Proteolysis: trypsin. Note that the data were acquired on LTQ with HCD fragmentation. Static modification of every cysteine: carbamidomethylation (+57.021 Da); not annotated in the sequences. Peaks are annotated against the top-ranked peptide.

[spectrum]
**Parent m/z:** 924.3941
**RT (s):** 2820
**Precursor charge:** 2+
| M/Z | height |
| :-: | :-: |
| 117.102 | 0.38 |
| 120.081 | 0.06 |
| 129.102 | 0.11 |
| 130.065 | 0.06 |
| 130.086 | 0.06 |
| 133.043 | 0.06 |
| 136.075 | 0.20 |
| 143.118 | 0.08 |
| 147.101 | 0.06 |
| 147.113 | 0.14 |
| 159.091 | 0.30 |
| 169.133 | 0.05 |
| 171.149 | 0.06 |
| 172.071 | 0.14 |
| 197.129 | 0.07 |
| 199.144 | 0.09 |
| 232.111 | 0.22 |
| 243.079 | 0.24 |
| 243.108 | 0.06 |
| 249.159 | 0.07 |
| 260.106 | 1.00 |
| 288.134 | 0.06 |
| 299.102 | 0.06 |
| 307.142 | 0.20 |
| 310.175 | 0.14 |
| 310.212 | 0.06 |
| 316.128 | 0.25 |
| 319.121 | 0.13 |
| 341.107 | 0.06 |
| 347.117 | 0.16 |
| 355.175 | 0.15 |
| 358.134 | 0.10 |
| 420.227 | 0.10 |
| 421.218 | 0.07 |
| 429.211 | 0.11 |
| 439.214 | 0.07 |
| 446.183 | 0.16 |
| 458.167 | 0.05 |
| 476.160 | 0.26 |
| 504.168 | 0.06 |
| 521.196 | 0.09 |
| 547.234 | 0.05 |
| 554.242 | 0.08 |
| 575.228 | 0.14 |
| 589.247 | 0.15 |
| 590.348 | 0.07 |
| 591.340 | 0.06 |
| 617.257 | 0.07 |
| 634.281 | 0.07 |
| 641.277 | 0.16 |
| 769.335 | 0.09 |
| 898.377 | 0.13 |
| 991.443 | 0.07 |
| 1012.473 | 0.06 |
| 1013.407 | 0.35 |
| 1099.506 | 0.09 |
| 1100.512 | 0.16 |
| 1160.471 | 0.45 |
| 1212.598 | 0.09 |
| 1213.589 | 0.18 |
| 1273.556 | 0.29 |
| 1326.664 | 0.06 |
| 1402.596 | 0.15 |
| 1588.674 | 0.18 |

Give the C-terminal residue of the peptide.
K, that is, lysine.

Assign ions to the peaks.
y1 +K 147.113, y2 +Y 310.175, y3 +E 439.214, y4 +D 554.242, y5 +S 641.277, y6 +Q 769.335, y7 +E 898.377, y8 +D 1013.407, y9 +F 1160.471, y10 +L 1273.556, y11 +E 1402.596, y12 +W 1588.674, b2 +VC 260.106, b3 +W 446.183, b4 +E 575.228, y1-18 129.102, y1-17 130.086, a2 232.111, a4 547.234, WE-28 internal 288.134, WE internal 316.128, CW-28 internal 319.121, CW internal 347.117, WEL internal 429.211, CWE internal 476.160, immonium F 120.081, immonium C(cam) 133.043, immonium Y 136.075, immonium W 159.091

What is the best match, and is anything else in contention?
VCWELFDEQSDEYK [0.99]

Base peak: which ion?
Ion b2 is the peak at m/z 260.106: the first 2 residues (VC), charge 1+.